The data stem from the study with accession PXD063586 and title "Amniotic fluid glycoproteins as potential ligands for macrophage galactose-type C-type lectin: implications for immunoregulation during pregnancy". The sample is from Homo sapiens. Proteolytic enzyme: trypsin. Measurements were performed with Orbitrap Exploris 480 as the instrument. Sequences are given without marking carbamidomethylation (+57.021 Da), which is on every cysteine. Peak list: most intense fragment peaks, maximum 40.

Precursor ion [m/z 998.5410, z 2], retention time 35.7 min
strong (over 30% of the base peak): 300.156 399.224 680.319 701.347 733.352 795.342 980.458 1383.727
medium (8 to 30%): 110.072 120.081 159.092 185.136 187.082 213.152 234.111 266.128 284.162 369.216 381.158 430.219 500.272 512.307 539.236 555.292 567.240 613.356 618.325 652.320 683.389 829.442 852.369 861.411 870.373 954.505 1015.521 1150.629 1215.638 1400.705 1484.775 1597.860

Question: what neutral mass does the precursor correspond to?
1995.067 Da; that is (m/z − 1.00728) times 2.

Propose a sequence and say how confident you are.
DALVLTPASLWKPSSPVSQ (confident)

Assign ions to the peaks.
[(234.11, "y2"), (701.35, "y7"), (829.44, "y8"), (1015.52, "y9"), (1215.64, "y11"), (1383.73, "y13"), (1484.78, "y14"), (1597.86, "y15"), (300.16, "b3"), (399.22, "b4"), (512.31, "b5"), (613.36, "b6"), (284.16, "SPV internal"), (369.22, "PASL internal"), (555.29, "PASLW internal"), (683.39, "PASLWK internal"), (159.09, "immonium W")]

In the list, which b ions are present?
b3, b4, b5 and b6.

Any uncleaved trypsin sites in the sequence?
No site was missed.

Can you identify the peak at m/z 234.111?
At m/z 234.111 the ion is y2, which denotes the last 2 residues (SQ), charge 1+.

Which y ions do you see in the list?
y2, y7, y8, y9, y11, y13, y14 and y15.